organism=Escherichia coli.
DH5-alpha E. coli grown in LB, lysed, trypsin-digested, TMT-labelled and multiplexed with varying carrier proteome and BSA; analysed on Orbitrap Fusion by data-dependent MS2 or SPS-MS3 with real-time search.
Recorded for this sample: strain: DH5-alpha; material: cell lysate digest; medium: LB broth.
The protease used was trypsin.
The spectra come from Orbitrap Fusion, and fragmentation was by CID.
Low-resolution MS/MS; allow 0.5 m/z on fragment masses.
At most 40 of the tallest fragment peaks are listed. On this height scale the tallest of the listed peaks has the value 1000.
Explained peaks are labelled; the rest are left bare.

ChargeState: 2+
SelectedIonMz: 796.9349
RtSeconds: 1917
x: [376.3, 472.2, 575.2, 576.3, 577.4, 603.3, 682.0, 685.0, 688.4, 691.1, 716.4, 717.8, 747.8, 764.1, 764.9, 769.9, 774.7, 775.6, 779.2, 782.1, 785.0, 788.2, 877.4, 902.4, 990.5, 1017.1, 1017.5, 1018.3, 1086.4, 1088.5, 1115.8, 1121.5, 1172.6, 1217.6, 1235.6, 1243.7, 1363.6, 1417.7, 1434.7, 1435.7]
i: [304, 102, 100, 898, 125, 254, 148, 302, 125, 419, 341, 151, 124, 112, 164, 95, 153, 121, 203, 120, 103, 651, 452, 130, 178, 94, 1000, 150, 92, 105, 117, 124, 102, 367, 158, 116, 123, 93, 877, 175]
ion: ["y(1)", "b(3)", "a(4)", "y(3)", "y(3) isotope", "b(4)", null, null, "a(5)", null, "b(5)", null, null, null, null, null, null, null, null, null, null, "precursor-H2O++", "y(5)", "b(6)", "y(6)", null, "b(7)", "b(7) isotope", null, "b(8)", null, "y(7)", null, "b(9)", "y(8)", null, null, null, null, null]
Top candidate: [+229.1629]-GANMIWDAEK[+229.1629] (99%)
Mods: a TMT 6/10/11-plex tag on the N-terminus and a TMT 6/10/11-plex tag on K10
Chemical formula: C65[13C]8H115N15[15N]2O20S
Error: +7.4 ppm
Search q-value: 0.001
From protein: Cysteine synthase A (cysK, P0ABK6)
Position in protein: 46-55
Organism: Escherichia coli
Order not shown by the fragments: G1-A2